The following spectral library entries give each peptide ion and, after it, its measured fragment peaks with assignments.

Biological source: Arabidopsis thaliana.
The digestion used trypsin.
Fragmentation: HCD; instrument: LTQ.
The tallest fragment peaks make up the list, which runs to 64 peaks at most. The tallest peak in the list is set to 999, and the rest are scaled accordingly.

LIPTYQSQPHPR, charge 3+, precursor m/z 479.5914
101.07 58 imm Q
110.07 234 imm H
120.08 205
129.10 286
130.09 101
131.12 37
136.08 137 imm Y
147.11 296
169.13 34
171.11 81
173.13 53
175.12 88 y1
181.10 37
183.15 65
185.16 104
197.13 50
199.11 60
199.18 152 a2
200.14 150
201.12 65
211.14 44
213.16 34
217.13 238
218.15 999
227.17 44 b2
233.16 135
242.15 38
245.13 111 y4-NH3²⁺
261.16 72
263.10 159
272.17 66 y2
274.19 35
288.08 33
310.18 43
331.20 50
333.18 90
334.14 64
373.21 34
404.20 68 y10³⁺
409.22 48
422.14 32
429.23 212
462.23 90
506.28 133 y4
508.29 50
520.31 47
557.28 34 y9²⁺
568.32 39
605.80 48 y10²⁺
635.34 54
645.37 93
647.32 80
662.33 41
697.36 85
698.38 44
716.40 291 b6
717.37 80
721.37 53 y6
732.39 47
748.36 79
759.43 47
760.40 49
863.47 174
1009.52 39
Estimated confidence: 99%

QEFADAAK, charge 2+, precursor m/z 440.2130
101.07 121 a1
102.06 85 imm E
110.07 295
120.08 657 imm F
129.07 58
129.10 567 y1-H2O
130.09 289 y1-NH3
133.04 98
136.08 195
143.12 55
147.11 644 y1
156.08 999
167.08 45
175.12 164
185.09 48
185.16 74
186.03 56
187.14 637
191.12 50
193.10 53
195.07 94
202.09 48
212.10 78
213.09 95
215.14 142
218.15 198 y2
219.11 159
227.11 45
230.11 61 a2
232.11 58
237.12 86
240.10 92 b2-H2O
241.08 80 b2-NH3
247.11 41
258.11 73 b2
267.15 246
269.16 120
289.19 176 y3
290.08 40
294.18 162
295.14 67
311.66 43 y6²⁺
326.18 93
334.14 60 int FAD
347.10 105
347.19 89
374.24 70
388.15 46 b3-NH3
395.20 41
400.20 49
404.21 151 y4
421.26 39
431.21 200 prec-H2O²⁺
446.17 40
475.25 235 y5
503.28 42
573.23 123 b5-H2O
622.32 169 y6
632.36 40
636.31 74
644.27 90 b6-H2O
663.31 230
668.30 60
765.35 38
Estimated confidence: 99%

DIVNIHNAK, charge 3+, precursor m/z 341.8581
102.06 41
107.05 38
110.07 172 imm H
120.08 999
129.10 233 y1-H2O
130.09 136 y1-NH3
133.04 56
136.08 300
141.10 99
143.12 65
147.04 60
147.11 249 y1
156.08 44
156.10 108
157.13 40
169.10 46
173.13 62
175.12 167
177.10 50
183.11 89
183.15 42
185.16 48
187.14 87
195.11 40
197.09 46
197.13 61
199.18 58
200.14 74 y2-H2O
201.12 823 a2
205.10 52
214.12 137
226.15 46
229.12 60 b2
244.13 37
244.17 291
246.16 43
249.16 53
251.15 39
252.11 56
265.09 36
271.08 54
279.08 65
280.09 42
296.11 75
296.66 45
332.19 94 y3
348.69 87 y6²⁺
359.03 129
361.20 133
365.19 40 int NIH
398.23 75 y7²⁺
404.25 46
405.26 64
452.20 46
462.18 61
469.25 162 y4
480.20 207
480.26 62
518.34 43
524.26 73
537.28 253
582.34 91 y5
696.38 106 y6
707.35 50
Estimated confidence: 99%

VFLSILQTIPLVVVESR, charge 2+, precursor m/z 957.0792
111.04 51
113.06 55
120.08 192 imm F
131.07 94
133.09 452
147.10 83
155.07 51
175.12 55 y1
177.11 120
183.15 92 int IP-CO
201.12 121 int LS
211.14 221 int IP
219.15 207 a2
227.20 158
242.15 56 int LQ
247.14 484 b2
261.16 61 int FL
262.15 145 y2
282.18 120
296.20 140 int LSI-H2O
314.21 110 int LSI
315.21 72
316.16 60
324.23 162 int IPL
325.19 54
330.18 132 int FLS-H2O
348.19 65 int FLS
360.23 200 b3
379.23 58
391.19 67 y3
393.25 66
395.26 110
429.25 513 b4-H2O
437.31 60
443.26 159
447.26 216 b4
448.27 75
461.28 68 int FLSI
490.26 105 y4
492.32 54
506.34 60
514.34 50
515.32 63
532.35 77 a5
542.33 258 b5-H2O
556.35 55
560.34 122 b5
589.33 131 y5
655.42 60 b6-H2O
688.40 55 y6
884.53 72 b8-H2O
898.53 999 y8
945.56 283
1011.62 300 y9
1058.64 66
1112.66 462 b10
1145.67 135
1222.72 59
1223.70 102 y11-NH3
1240.72 509 y11
1258.76 133
1353.80 480 y12
1466.89 86 y13
1553.92 90 y14
Estimated confidence: 99%

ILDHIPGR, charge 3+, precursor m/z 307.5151
109.10 17
110.07 84 imm H
115.09 32
120.08 44
129.10 102
130.09 45
136.08 32
141.10 11
147.11 116
156.08 21
157.13 53
164.10 179
165.10 19 y3²⁺
173.10 59
175.12 133 y1
183.11 21
185.13 14
197.13 11
199.18 113 a2
201.12 186
210.12 13
215.14 28
223.16 25
225.10 20
227.17 27 b2
229.12 37
232.14 13 y2
236.15 59
242.15 22
242.18 18
243.13 49
244.17 20
251.05 13
251.15 22
253.09 57
255.14 12
260.20 115
272.17 108
288.20 16
290.19 999
290.67 20
312.17 19 y3-NH3
329.19 240 y3
347.68 29 y6²⁺
348.17 20
366.18 73
371.23 83
373.28 20
382.15 11
385.26 110
389.24 34
395.22 12 y7-H2O²⁺
400.16 14
401.29 17
404.23 19 y7²⁺
430.28 23
442.28 59 y4
451.27 25 a4
479.26 18 b4
484.31 17
501.34 35
502.32 144
516.32 24
579.33 22 y5
Estimated confidence: 99%